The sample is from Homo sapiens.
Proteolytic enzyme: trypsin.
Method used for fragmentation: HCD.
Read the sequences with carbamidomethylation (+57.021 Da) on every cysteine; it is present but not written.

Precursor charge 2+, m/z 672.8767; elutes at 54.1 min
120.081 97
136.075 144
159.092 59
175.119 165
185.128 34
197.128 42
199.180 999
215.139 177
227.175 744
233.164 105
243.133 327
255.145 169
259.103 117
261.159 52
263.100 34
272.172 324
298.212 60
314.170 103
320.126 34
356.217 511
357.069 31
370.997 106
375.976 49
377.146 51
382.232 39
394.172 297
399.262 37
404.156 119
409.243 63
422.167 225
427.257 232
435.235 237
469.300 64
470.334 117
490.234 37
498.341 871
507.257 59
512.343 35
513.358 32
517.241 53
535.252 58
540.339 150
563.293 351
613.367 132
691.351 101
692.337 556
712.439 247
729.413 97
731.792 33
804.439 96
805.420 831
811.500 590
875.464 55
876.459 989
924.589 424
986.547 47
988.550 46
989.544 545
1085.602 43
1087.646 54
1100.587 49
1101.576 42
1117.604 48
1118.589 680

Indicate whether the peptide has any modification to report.
Yes, as follows: deamidation on Q7.

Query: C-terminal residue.
Arginine, i.e. R.

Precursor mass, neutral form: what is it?
The neutral mass is 1343.739 Da, from (m/z − 1.00728) × 2.

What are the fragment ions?
175.119: y1 +R | 272.172: y2 +P | 435.235: y3 +Y | 563.293: y4 +Q | 692.337: y5 +Q(deam) | 805.420: y6 +L | 876.459: y7 +A | 989.544: y8 +L | 1118.589: y9 +E | 227.175: b2 +LL | 356.217: b3 +E | 469.300: b4 +L | 540.339: b5 +A | 255.145: y2-17 | 199.180: a2 | 512.343: a5 | 185.128: int(LA) | 215.139: int(LE-28) | 243.133: int(LE) | 298.212: int(LAL) | 314.170: int(ELA) | 427.257: int(LELA) | 136.075: Imm-Y

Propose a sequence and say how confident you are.
LLELALQ(deam)QYPR
Assignment confidence: 0.98
Close rivals: none

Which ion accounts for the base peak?
The signal at m/z 199.180 corresponds to a2, namely the first 2 residues (LL), charge 1+, minus CO.

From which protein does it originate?
DnaJ homolog subfamily C member 1 (DNAJC1, Q96KC8), residues 504 to 514.

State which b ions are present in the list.
b2, b3, b4 and b5.